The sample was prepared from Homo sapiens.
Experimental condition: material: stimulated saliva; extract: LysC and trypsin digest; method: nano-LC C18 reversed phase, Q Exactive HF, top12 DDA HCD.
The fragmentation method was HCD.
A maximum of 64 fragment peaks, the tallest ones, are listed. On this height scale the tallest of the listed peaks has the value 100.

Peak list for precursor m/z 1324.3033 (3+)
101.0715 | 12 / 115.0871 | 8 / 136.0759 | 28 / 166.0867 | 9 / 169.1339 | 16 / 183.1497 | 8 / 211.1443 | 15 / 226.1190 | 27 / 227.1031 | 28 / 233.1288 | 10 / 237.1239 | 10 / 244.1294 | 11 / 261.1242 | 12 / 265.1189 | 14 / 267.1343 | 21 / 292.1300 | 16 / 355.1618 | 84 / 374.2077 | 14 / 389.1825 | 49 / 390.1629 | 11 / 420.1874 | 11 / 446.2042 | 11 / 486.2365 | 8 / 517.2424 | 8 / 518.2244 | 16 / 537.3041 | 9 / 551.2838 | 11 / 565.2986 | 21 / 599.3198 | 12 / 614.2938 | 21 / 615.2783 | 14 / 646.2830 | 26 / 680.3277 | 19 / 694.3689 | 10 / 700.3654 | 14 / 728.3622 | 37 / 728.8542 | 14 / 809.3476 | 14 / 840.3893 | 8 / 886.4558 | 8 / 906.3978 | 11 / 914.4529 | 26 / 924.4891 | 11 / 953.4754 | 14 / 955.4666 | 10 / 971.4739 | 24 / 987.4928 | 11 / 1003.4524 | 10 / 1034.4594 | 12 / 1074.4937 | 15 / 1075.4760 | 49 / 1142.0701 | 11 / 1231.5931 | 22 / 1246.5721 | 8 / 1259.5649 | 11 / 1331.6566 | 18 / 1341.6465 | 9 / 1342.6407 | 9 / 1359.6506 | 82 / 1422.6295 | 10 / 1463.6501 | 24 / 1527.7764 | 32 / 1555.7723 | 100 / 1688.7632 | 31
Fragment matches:
- 166.09: y(1) +F
- 267.13: y(2) +T
- 1075.48: y(8)
- 1463.65: y(11) +PYQ
- 1688.76: y(13) +PQ
- 694.37: b(6)
- 914.45: b(8) +GY
- 971.47: b(9) +G
- 486.24: b(9)²⁺
- 1231.59: b(11) +PY
- 1359.65: b(12) +Q
- 680.33: b(12)²⁺
- 728.85: b(13)²⁺ +P
- 1555.77: b(14) +V
- 955.47: b(17)²⁺ +PEQ
- 1142.07: b(20)²⁺ +PLY
- 1341.65: b(12)-H2O
- 886.46: a(8)
- 1331.66: a(12)
- 1527.78: a(14)
- 183.15: internal PL-CO
- 211.14: internal PL
- 226.12: internal QP
- 227.10: internal PE
- 233.13: internal PY-CO
- 237.12: internal YT-CO
- 261.12: internal PY
- 265.12: internal YT
- 292.13: internal YQ
- 355.16: internal PEQ
- 374.21: internal PLY
- 389.18: internal PYQ
- 446.20: internal GPYQ
- 517.24: internal QPYQ
- 518.22: internal PQYQ[Deamidated]
- 551.28: internal PVPEQ
- 565.30: internal PEQPL
- 599.32: internal PLYPQ
- 614.29: internal PQPYQ
- 646.28: internal PQYQ[Deamidated]Q
- 728.36: internal PEQPLY
- 809.35: internal PQYQ[Deamidated]QY
- 101.07: Imm-Q
- 136.08: Imm-Y
- 1342.64: b(12)-H2O 13C
Peptide call: IGRFGYGYGPYQPVPEQPLYPQPYQPQYQ[Deamidated]QYTF, 30% / IGRFGYGYGPYQPVPEQPLYPQPYQPQYQQ[Deamidated]YTF, 30% / IGRFGYGYGPYQPVPEQPLYPQPYQPQ[Deamidated]YQQYTF, 20% / IGRFGYGYGPYQPVPEQPLYPQPYQ[Deamidated]PQYQQYTF, 5%
Protein: Statherin (STATH, P02808)
Location: 30-62
Observed mass: 3969.888 Da